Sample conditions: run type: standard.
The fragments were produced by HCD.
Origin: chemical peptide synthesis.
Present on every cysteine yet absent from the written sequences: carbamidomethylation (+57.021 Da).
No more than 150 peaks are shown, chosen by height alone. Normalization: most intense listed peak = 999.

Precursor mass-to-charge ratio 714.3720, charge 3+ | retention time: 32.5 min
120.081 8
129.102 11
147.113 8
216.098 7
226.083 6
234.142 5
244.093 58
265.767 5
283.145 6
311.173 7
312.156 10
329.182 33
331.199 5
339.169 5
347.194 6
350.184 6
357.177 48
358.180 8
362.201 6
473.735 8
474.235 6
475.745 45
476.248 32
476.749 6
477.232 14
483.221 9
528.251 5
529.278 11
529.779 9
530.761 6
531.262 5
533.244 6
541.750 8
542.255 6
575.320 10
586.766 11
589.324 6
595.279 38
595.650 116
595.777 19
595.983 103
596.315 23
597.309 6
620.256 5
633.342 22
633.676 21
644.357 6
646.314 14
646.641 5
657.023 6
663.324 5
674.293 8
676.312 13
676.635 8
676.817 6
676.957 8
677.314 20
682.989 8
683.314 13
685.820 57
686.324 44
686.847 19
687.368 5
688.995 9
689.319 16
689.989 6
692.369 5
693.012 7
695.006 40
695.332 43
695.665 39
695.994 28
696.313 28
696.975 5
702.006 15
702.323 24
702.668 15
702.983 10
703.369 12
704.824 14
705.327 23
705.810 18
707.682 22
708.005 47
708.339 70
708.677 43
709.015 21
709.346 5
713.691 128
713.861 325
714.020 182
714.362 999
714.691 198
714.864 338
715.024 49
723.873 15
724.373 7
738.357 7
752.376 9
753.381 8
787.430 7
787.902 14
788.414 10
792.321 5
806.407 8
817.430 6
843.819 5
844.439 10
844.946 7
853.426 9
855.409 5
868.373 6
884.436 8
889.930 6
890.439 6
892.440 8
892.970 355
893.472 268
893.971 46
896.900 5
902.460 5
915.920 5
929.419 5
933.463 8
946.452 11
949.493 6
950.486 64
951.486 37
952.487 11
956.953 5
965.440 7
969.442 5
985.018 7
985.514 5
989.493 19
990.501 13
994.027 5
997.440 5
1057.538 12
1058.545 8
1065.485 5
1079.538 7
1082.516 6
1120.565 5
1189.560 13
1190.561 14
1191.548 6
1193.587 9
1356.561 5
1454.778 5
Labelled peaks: 147.113 (y1 +K), 234.142 (y2 +S), 331.199 (y3 +P), 723.873 (y13²⁺), 787.902 (y14²⁺ +Q), 844.439 (y15²⁺ +L), 892.970 (y16²⁺ +P), 633.342 (y17³⁺ +L), 657.023 (y18³⁺ +A), 244.093 (b3 +GDA), 357.177 (b4 +L), 855.409 (b8), 129.102 (y1-H2O), 226.083 (b3-H2O), 339.169 (b4-H2O), 989.493 (b19-NH3²⁺), 216.098 (a3), 329.182 (a4), 683.314 (int PLQCSP), 358.180 (b4 13C), 633.676 (y17³⁺ 13C), 724.373 (y13²⁺ 13C), 844.946 (y15²⁺ 13C), 893.472 (y16²⁺ 13C), 893.971 (y16²⁺ 13C2)
Top hit: GDALPLQCSPTSSQRVLPSK [0.90]
Modifications: only the fixed ones
Theoretical neutral mass: 2140.0947 Da
Bond coverage: 10 of 19
Precursor neutral mass: 2140.094 Da
Order not shown by the fragments: G1-D2, S9-L17